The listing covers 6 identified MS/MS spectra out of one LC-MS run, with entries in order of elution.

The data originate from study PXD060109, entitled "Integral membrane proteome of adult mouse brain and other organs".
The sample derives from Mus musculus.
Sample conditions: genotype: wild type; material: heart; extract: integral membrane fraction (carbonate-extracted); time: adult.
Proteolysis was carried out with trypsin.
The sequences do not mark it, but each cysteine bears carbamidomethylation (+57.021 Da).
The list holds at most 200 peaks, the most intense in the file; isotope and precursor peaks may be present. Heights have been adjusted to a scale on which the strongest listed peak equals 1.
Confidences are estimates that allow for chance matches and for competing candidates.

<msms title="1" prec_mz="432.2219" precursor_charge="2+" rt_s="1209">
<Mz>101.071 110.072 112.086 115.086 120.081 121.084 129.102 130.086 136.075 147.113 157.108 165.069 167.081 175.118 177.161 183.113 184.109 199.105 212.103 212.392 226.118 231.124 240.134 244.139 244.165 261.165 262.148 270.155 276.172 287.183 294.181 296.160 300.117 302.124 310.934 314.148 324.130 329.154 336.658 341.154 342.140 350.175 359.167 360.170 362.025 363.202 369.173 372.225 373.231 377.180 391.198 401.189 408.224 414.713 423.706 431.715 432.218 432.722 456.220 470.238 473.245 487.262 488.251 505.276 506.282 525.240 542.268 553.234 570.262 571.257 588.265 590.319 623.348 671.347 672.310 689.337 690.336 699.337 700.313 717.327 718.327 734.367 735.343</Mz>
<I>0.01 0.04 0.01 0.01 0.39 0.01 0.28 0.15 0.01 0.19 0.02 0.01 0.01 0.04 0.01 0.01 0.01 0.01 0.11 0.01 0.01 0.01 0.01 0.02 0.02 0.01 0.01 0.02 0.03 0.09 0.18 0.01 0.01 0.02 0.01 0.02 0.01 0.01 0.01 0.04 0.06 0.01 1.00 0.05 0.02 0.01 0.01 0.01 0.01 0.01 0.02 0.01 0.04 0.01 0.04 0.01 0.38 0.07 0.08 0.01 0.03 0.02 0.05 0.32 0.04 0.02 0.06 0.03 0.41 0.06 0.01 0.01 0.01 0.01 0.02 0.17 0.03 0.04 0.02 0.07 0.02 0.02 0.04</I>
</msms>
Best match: RSDPNFK (99%)
Peak annotations: 112.086 [R-NH3 immonium]; 120.081 [F immonium]; 121.084 [F immonium isotope]; 129.102 [y1-H2O]; 130.086 [y1-NH3]; 147.113 [y1]; 184.109 [internal-PN-CO]; 212.103 [internal-PN]; 244.139 [b2]; 276.172 [y2-H2O]; 294.181 [y2]; 300.117 [internal-SDP]; 341.154 [b3-H2O]; 342.140 [b3-NH3]; 359.167 [b3]; 360.170 [b3 isotope]; 391.198 [y3-NH3]; 408.224 [y3]; 423.706 [precursor-NH3++]; 432.218 [precursor++]; 432.722 [precursor++ isotope]; 456.220 [b4]; 488.251 [y4-NH3]; 505.276 [y4]; 506.282 [y4 isotope]; 542.268 [a5]; 553.234 [b5-NH3]; 570.262 [b5]; 689.337 [a6]; 690.336 [a6 isotope]; 717.327 [b6]; 718.327 [b6 isotope]

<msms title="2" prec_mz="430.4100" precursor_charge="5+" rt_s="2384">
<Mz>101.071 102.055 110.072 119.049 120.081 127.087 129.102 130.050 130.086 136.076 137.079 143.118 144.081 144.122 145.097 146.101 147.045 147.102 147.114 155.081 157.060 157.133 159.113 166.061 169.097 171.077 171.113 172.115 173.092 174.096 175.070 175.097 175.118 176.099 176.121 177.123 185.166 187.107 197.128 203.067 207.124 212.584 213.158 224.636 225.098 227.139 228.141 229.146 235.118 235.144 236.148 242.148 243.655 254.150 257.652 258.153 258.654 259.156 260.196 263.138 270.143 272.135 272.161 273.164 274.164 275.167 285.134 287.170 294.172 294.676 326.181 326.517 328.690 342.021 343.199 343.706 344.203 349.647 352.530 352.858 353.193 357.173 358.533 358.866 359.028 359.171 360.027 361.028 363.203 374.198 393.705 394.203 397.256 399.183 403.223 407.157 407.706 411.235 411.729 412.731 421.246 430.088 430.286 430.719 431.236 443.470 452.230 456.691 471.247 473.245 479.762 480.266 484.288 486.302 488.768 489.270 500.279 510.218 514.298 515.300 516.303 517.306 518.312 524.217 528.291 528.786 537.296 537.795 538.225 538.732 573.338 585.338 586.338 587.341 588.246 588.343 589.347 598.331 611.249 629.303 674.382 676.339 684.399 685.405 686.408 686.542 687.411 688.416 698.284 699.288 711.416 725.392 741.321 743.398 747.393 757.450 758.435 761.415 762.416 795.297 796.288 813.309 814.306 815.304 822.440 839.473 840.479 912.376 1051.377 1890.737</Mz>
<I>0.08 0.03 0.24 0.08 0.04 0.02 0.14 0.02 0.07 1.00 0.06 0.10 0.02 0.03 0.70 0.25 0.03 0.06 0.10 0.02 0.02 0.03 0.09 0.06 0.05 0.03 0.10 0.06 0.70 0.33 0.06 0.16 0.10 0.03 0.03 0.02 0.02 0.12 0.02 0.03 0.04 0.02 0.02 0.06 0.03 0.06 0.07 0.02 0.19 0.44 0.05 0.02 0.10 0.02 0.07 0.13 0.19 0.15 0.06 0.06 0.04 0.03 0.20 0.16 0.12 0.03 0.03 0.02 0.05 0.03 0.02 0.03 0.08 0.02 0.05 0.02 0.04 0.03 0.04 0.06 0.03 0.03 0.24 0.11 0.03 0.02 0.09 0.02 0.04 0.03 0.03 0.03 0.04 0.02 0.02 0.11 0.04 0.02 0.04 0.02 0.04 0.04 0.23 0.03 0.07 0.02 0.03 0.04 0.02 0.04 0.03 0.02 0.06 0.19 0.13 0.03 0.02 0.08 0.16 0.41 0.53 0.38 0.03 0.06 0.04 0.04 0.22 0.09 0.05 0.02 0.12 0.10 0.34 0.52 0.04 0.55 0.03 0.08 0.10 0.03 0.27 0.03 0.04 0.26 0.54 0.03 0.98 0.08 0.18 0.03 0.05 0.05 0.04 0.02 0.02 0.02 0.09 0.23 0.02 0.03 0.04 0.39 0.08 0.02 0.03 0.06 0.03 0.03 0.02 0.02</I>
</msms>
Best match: YVDSSHDRDPHQLNSHLK (99%)
Peak annotations: 101.071 [Q immonium]; 110.072 [H immonium]; 129.102 [y1-H2O]; 130.086 [y1-NH3]; 136.076 [Y immonium]; 137.079 [Y immonium isotope]; 147.114 [y1]; 235.144 [a2]; 236.148 [a2 isotope]; 260.196 [y2]; 263.138 [b2]; 326.181 [y8+++]; 358.533 [y9+++]; 358.866 [y9+++ isotope]; 397.256 [y3]; 411.235 [y7-H2O++]; 411.729 [y7-NH3++]; 479.762 [y8-H2O++]; 480.266 [y8-H2O++ isotope]; 484.288 [y4]; 488.768 [y8++]; 489.270 [y8++ isotope]; 528.291 [y9-H2O++]; 528.786 [y9-NH3++]; 537.296 [y9++]; 537.795 [y9++ isotope]; 538.225 [b9++]; 538.732 [b9++ isotope]; 598.331 [y5]; 629.303 [y16+++]; 711.416 [y6]; 822.440 [y7-NH3]; 839.473 [y7]; 840.479 [y7 isotope]

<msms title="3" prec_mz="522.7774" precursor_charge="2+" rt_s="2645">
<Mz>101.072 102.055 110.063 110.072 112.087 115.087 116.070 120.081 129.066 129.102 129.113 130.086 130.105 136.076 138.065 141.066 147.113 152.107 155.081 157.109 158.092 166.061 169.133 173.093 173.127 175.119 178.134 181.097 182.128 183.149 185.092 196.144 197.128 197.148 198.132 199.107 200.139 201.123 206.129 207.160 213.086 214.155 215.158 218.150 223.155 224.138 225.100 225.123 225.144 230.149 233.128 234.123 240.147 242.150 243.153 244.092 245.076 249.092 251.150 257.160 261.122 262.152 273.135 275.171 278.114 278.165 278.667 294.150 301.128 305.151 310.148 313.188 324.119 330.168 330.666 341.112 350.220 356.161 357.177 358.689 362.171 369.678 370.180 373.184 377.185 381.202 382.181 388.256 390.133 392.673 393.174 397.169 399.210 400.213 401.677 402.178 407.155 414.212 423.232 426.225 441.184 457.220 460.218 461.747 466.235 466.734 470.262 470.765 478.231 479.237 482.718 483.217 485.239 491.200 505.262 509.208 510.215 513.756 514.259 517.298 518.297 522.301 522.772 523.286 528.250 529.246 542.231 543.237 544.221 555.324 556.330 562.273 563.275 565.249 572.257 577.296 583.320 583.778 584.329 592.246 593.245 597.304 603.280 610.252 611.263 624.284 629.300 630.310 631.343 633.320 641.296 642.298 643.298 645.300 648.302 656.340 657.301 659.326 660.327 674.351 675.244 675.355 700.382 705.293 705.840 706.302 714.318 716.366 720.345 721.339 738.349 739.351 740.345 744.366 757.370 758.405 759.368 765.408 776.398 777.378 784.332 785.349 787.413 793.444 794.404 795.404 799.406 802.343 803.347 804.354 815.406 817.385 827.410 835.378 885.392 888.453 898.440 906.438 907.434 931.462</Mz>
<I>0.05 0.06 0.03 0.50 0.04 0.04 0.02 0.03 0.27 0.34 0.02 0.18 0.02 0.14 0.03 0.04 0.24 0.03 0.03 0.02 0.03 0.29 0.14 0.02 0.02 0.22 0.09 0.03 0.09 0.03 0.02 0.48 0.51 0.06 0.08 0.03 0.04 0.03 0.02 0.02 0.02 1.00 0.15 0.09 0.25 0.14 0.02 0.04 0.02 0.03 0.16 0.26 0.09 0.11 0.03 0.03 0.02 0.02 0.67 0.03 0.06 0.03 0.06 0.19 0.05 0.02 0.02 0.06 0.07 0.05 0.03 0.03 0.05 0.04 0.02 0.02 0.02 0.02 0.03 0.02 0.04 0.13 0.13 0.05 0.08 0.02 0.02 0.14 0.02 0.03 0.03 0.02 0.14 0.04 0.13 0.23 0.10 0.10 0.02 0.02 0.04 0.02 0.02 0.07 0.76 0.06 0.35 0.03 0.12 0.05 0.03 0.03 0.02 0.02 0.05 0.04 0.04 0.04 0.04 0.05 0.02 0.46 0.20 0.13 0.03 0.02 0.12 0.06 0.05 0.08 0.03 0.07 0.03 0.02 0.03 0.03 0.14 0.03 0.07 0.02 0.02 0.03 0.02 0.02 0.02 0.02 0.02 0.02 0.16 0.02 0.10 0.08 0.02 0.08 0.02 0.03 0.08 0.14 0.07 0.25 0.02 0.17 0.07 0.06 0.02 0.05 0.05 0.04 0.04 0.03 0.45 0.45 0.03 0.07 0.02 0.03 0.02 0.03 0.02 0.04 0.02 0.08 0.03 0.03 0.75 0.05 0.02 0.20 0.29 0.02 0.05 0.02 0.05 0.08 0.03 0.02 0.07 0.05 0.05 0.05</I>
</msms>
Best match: LHYNELGAK (99%)
Peak annotations: 102.055 [E immonium]; 110.072 [H immonium]; 129.102 [y1-H2O]; 130.086 [y1-NH3]; 130.105 [y1-H2O isotope]; 136.076 [Y immonium]; 147.113 [y1]; 200.139 [y2-H2O]; 201.123 [y2-NH3]; 218.150 [y2]; 223.155 [a2]; 251.150 [b2]; 257.160 [y3-H2O]; 275.171 [y3]; 357.177 [internal-NEL]; 377.185 [b6-NH3++]; 388.256 [y4]; 407.155 [internal-YNE]; 414.212 [b3]; 466.235 [y8++]; 466.734 [y8++ isotope]; 514.259 [precursor-NH3++]; 517.298 [y5]; 518.297 [y5 isotope]; 629.300 [a5]; 631.343 [y6]; 657.301 [b5]; 776.398 [y7-H2O]; 777.378 [y7-NH3]; 794.404 [y7]; 795.404 [y7 isotope]; 799.406 [a7]; 827.410 [b7]; 898.440 [b8]; 931.462 [y8]
Likely interfering peptide: QIPYTM[+15.9949]M[+15.9949]K [z=2] - 242.150 [b2]; 294.150 [y2]; 441.184 [y3]; 542.231 [y4]; 705.293 [y5]; 802.343 [y6]

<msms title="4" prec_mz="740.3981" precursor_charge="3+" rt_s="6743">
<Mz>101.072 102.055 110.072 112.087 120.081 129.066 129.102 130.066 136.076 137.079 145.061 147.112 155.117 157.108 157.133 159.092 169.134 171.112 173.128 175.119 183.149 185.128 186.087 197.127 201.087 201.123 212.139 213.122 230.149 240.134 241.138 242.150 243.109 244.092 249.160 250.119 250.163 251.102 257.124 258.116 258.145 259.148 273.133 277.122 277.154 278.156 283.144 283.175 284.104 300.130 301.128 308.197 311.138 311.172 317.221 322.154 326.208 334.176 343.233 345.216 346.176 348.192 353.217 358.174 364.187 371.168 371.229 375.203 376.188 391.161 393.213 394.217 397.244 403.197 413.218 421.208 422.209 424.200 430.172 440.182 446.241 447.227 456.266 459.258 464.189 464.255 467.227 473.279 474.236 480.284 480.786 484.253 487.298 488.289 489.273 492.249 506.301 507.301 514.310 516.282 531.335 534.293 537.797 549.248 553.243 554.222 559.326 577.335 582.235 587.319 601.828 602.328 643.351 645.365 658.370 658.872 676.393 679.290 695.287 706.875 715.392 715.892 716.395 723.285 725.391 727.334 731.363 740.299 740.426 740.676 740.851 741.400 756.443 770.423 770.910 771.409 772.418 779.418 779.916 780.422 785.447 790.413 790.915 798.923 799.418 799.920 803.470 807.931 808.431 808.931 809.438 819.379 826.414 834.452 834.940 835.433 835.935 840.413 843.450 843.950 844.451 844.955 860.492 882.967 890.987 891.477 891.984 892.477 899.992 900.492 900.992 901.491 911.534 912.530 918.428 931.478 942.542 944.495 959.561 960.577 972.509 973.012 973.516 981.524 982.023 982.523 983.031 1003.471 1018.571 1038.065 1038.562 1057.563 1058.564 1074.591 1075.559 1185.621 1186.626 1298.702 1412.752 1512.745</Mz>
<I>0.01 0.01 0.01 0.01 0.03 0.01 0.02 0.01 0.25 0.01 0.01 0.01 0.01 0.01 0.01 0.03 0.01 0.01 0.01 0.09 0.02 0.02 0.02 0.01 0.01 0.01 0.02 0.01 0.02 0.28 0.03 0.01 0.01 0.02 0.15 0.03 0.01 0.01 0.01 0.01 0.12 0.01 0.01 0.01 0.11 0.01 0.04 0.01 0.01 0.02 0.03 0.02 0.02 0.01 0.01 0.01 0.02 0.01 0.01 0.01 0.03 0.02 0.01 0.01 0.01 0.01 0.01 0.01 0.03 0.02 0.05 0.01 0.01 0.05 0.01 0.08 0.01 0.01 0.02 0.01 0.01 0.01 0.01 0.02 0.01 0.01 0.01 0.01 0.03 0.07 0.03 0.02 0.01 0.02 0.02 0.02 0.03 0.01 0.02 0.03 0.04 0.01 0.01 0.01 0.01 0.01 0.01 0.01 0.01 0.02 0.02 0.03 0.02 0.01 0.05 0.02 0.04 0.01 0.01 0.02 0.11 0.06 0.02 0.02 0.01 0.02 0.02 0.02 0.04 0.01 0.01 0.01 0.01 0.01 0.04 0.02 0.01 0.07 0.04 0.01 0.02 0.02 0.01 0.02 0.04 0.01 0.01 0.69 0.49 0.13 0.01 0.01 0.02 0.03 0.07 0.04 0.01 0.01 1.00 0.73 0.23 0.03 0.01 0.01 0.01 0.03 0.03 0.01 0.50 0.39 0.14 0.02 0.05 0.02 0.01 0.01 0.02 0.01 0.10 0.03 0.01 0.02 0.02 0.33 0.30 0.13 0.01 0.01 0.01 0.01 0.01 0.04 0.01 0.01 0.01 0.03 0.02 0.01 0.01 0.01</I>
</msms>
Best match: GSIYLAGQNLQDVSLESLRR (99%)
Peak annotations: 101.072 [Q immonium]; 102.055 [E immonium]; 112.087 [R-NH3 immonium]; 129.066 [internal-AG]; 136.076 [Y immonium]; 137.079 [Y immonium isotope]; 145.061 [b2]; 157.108 [y1-H2O]; 157.133 [internal-LA-CO]; 173.128 [internal-SI-CO]; 175.119 [y1]; 185.128 [internal-LA]; 186.087 [internal-GQ]; 201.123 [internal-SI]; 230.149 [a3]; 240.134 [b3-H2O]; 241.138 [b3-H2O isotope]; 242.150 [internal-LQ]; 243.109 [internal-QN]; 244.092 [internal-QD]; 249.160 [internal-IY-CO]; 250.163 [internal-IY-CO isotope]; 257.124 [internal-AGQ]; 258.145 [b3]; 259.148 [b3 isotope]; 277.154 [internal-IY]; 278.156 [internal-IY isotope]; 300.130 [internal-GQN]; 346.176 [internal-SIY-H2O]; 348.192 [internal-YLA]; 364.187 [internal-SIY]; 371.168 [internal-AGQN]; 393.213 [a4]; 394.217 [a4 isotope]; 403.197 [b4-H2O]; 421.208 [b4]; 422.209 [b4 isotope]; 480.284 [y8++]; 480.786 [y8++ isotope]; 484.253 [internal-QNLQ]; 506.301 [a5]; 507.301 [a5 isotope]; 514.310 [y4-NH3]; 516.282 [b5-H2O]; 531.335 [y4]; 534.293 [b5]; 537.797 [y9++]; 587.319 [b6-H2O]; 601.828 [y10++]; 643.351 [y5-NH3]; 658.370 [y11++]; 658.872 [y11++ isotope]; 706.875 [y12-NH3++]; 715.392 [y12++]; 715.892 [y12++ isotope]; 716.395 [y12++ 2nd isotope]; 756.443 [y6-NH3]; 770.910 [y13-NH3++]; 771.409 [y13-NH3++ isotope]; 779.418 [y13++]; 779.916 [y13++ isotope]; 780.422 [y13++ 2nd isotope]; 790.413 [b8]; 798.923 [y14-H2O++]; 799.418 [y14-NH3++]; 799.920 [y14-NH3++ isotope]; 807.931 [y14++]; 808.431 [y14++ isotope]; 808.931 [y14++ 2nd isotope]; 809.438 [y14++ 3rd isotope]; 834.452 [y15-H2O++]; 834.940 [y15-NH3++]; 843.450 [y15++]; 843.950 [y15++ isotope]; 844.451 [y15++ 2nd isotope]; 844.955 [y15++ 3rd isotope]; 860.492 [y7]; 890.987 [y16-H2O++]; 891.477 [y16-NH3++]; 891.984 [y16-NH3++ isotope]; 899.992 [y16++]; 900.492 [y16++ isotope]; 900.992 [y16++ 2nd isotope]; 901.491 [y16++ 3rd isotope]; 942.542 [y8-NH3]; 959.561 [y8]; 972.509 [y17-H2O++]; 973.012 [y17-NH3++]; 973.516 [y17-NH3++ isotope]; 981.524 [y17++]; 982.023 [y17++ isotope]; 982.523 [y17++ 2nd isotope]; 983.031 [y17++ 3rd isotope]; 1038.065 [y18++]; 1038.562 [y18++ isotope]; 1057.563 [y9-NH3]; 1058.564 [y9-NH3 isotope]; 1074.591 [y9]; 1185.621 [y10-NH3]; 1186.626 [y10-NH3 isotope]; 1298.702 [y11-NH3]; 1412.752 [y12-NH3]

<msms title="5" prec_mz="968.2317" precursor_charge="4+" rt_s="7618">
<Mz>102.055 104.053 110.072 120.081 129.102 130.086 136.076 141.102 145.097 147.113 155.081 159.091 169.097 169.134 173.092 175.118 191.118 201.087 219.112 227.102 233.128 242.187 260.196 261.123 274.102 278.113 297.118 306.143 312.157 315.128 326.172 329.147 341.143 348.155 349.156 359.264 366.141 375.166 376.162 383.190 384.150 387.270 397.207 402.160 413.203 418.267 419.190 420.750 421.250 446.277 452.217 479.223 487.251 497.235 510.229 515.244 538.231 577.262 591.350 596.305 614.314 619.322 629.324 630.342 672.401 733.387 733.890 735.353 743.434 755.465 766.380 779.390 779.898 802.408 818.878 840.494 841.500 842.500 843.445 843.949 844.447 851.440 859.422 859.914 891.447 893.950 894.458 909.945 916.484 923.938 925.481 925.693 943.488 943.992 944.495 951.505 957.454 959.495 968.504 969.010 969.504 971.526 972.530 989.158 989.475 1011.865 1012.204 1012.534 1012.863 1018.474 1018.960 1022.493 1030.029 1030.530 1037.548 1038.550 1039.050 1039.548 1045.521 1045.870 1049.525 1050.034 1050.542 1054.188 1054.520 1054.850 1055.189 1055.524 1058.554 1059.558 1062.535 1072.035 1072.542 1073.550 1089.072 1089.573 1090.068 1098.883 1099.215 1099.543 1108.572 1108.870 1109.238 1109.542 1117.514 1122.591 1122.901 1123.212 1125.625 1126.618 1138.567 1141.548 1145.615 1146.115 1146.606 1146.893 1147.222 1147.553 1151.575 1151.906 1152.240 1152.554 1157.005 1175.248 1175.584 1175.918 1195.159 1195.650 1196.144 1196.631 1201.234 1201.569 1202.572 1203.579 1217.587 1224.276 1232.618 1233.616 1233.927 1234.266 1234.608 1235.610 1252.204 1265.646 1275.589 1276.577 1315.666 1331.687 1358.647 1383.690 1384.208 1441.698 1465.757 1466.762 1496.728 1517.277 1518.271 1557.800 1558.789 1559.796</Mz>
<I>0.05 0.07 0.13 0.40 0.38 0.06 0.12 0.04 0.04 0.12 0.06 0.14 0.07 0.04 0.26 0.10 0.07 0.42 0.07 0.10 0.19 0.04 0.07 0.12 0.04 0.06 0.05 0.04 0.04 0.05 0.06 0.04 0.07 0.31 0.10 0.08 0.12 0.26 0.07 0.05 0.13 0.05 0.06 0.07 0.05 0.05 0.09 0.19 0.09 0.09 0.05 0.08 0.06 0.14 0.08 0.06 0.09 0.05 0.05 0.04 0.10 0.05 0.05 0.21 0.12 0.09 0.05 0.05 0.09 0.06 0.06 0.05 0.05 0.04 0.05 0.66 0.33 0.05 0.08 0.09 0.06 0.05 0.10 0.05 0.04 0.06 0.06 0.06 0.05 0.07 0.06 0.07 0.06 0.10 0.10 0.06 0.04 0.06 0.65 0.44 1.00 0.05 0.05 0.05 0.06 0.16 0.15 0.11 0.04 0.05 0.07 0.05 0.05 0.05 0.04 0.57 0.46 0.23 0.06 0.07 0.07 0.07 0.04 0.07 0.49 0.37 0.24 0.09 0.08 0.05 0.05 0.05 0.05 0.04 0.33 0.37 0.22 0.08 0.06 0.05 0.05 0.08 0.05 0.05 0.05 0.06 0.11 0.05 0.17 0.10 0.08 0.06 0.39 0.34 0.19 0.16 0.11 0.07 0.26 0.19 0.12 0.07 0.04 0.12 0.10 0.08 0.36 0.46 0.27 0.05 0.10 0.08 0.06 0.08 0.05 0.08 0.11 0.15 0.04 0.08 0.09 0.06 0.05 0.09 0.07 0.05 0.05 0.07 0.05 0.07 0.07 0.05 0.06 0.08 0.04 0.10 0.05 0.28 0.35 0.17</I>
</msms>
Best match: AEFASACTPGLHVDLSAAGSEIKPEVSSSMPAAVDVLR (90%)
Peak annotations: 102.055 [E immonium]; 104.053 [M immonium]; 110.072 [H immonium]; 120.081 [F immonium]; 173.092 [a2]; 175.118 [y1]; 201.087 [b2]; 274.102 [internal-GSE]; 306.143 [internal-FAS]; 326.172 [internal-PEV]; 348.155 [b3]; 349.156 [b3 isotope]; 387.270 [y3]; 413.203 [internal-PEVS]; 419.190 [b4]; 420.750 [y8++]; 421.250 [y8++ isotope]; 577.262 [b6]; 619.322 [internal-PGLHVD]; 672.401 [y6]; 743.434 [y7]; 779.390 [y15++]; 779.898 [y15++ isotope]; 840.494 [y8]; 841.500 [y8 isotope]; 842.500 [y8 2nd isotope]; 843.445 [y16++]; 843.949 [y16++ isotope]; 844.447 [y16++ 2nd isotope]; 971.526 [y9]; 972.530 [y9 isotope]; 1058.554 [y10]; 1059.558 [y10 isotope]; 1072.035 [y21++]; 1072.542 [y21++ isotope]; 1145.615 [y11]; 1232.618 [y12]; 1233.616 [y12 isotope]; 1331.687 [y13]; 1441.698 [b29-NH3++]; 1557.800 [y15]; 1558.789 [y31-NH3++]

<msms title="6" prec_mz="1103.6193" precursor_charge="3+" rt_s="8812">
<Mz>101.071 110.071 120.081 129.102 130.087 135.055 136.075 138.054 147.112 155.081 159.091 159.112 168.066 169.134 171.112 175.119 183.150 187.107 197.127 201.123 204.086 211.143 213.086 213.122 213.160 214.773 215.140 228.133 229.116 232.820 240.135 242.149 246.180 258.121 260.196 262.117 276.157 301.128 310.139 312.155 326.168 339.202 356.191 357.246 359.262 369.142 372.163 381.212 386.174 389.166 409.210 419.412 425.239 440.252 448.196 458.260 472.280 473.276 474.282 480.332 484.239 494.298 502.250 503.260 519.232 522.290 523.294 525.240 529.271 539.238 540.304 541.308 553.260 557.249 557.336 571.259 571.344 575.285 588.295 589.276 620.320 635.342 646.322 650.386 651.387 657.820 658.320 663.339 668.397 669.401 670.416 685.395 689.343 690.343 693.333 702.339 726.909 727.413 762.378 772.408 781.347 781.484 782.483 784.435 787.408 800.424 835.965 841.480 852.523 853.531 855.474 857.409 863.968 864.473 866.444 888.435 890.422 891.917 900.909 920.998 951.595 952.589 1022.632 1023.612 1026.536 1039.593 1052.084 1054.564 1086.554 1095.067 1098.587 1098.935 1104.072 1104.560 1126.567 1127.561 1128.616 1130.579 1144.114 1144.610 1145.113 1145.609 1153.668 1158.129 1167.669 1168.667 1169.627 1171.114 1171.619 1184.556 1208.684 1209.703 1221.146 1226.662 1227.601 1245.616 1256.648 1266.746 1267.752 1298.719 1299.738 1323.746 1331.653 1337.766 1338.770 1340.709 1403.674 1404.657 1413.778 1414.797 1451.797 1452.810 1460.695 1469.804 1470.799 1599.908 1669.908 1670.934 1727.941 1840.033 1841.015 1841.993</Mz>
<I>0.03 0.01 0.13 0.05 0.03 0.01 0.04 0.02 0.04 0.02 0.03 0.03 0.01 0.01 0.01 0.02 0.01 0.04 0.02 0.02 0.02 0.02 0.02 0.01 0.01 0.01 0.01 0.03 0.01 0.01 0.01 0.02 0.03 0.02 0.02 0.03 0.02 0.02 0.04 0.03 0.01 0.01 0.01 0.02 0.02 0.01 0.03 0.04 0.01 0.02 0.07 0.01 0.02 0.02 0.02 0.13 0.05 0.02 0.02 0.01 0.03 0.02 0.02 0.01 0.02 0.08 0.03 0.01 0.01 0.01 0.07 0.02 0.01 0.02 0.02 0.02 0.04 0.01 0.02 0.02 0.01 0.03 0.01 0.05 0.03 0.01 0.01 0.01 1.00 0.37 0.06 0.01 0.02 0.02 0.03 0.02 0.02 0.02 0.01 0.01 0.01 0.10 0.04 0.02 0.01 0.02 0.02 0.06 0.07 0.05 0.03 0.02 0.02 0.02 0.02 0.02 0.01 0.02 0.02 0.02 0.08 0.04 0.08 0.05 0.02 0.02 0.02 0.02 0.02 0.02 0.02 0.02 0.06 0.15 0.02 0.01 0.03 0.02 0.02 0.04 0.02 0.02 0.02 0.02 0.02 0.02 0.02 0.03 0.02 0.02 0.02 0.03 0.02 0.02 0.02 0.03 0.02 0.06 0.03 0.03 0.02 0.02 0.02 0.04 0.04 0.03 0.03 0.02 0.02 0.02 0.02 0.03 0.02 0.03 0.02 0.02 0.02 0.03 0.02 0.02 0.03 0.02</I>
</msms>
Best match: SVSDLSVPRILVAGGFAGIFNWAVAIPPDVLK (99%)
Peak annotations: 120.081 [F immonium]; 129.102 [y1-H2O]; 130.087 [y1-NH3]; 147.112 [y1]; 159.091 [W immonium]; 159.112 [a2]; 169.134 [internal-VP-CO]; 171.112 [internal-VA]; 183.150 [internal-IP-CO]; 187.107 [b2]; 197.127 [internal-VP]; 201.123 [internal-LS]; 211.143 [internal-IP]; 213.086 [internal-PD]; 213.160 [internal-LV]; 228.133 [internal-VAG]; 229.116 [internal-DL]; 242.149 [internal-AGI]; 258.121 [internal-WA]; 260.196 [y2]; 262.117 [internal-FN]; 301.128 [internal-NW]; 310.139 [internal-PPD]; 312.155 [internal-PDV]; 359.262 [y3]; 372.163 [internal-NWA]; 389.166 [b4]; 409.210 [internal-PPDV]; 425.239 [internal-PDVL]; 448.196 [internal-FNW]; 480.332 [internal-PRIL]; 484.239 [b5-H2O]; 502.250 [b5]; 519.232 [internal-FNWA]; 522.290 [internal-PPDVL]; 523.294 [internal-PPDVL isotope]; 571.344 [y5]; 589.276 [b6]; 650.386 [y6-H2O]; 651.387 [y6-H2O isotope]; 668.397 [y6]; 669.401 [y6 isotope]; 726.909 [y13-NH3++]; 727.413 [y13-NH3++ isotope]; 781.484 [y7]; 782.483 [y7 isotope]; 852.523 [y8]; 853.531 [y8 isotope]; 855.474 [b18-NH3++]; 863.968 [b18++]; 864.473 [b18++ isotope]; 920.998 [y17-NH3++]; 951.595 [y9]; 1022.632 [y10]; 1144.114 [b22++]; 1144.610 [b22++ isotope]; 1145.113 [b22++ 2nd isotope]; 1145.609 [b22++ 3rd isotope]; 1167.669 [b11]; 1168.667 [b11 isotope]; 1171.114 [b23-NH3++]; 1171.619 [b23-NH3++ isotope]; 1208.684 [y11]; 1266.746 [b12]; 1267.752 [b12 isotope]; 1337.766 [b13]; 1338.770 [b13 isotope]; 1451.797 [b15]; 1452.810 [y13-NH3]; 1469.804 [y13]; 1470.799 [y13 isotope]; 1669.908 [b17]; 1840.033 [b19]; 1841.015 [y17-NH3]
Likely interfering peptide: ASLDRPFTDLESAFYSIVGLSSLGVQVPDVK [z=3] - 246.180 [y2]; 458.260 [y4]; 787.408 [b7]; 841.480 [y8]; 1128.616 [y11]; 1245.616 [b11]; 1403.674 [b13]